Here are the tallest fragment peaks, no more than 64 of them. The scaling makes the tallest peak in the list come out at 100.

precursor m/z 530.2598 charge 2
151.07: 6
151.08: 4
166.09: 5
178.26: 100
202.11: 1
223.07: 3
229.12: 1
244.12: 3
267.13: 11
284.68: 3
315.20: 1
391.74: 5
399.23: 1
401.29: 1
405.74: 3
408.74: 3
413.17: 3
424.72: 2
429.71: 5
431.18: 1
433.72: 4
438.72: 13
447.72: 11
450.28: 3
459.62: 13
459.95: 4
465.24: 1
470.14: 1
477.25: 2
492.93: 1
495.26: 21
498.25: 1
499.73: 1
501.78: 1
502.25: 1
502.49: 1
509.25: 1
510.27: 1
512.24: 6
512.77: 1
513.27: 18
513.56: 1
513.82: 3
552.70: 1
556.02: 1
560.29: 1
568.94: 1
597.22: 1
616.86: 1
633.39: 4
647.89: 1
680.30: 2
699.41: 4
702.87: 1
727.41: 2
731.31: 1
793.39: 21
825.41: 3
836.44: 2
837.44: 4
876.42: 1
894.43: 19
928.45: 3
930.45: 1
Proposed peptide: FSDRSSLTF
Confidence in the match: very strong
Elemental formula: C47H70N12O16
Precursor mass error: +1.7 ppm
Bond coverage: 4 of 8
Precursor neutral mass: 1058.505 Da
Residues the ladder does not order: F1-S2, D3-S6
Labelled peaks:
- 793.39: b7+
- 894.43: b8+
- 438.72: b8-H2O++
- 447.72: b8++
- 267.13: y2+
- 166.09: y1+
- 825.41: y7+
- 680.30: b6+
- 876.42: b8-H2O+

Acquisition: Source species: Homo sapiens. Sample details: material: brain tumor tissue; clinical group: medulloblastoma; extract: HLA class I immunoprecipitation (W6/32). No protease step here; the peptides were measured undigested. The fragmentation method was CID, and the measurements were made on Orbitrap Fusion Lumos.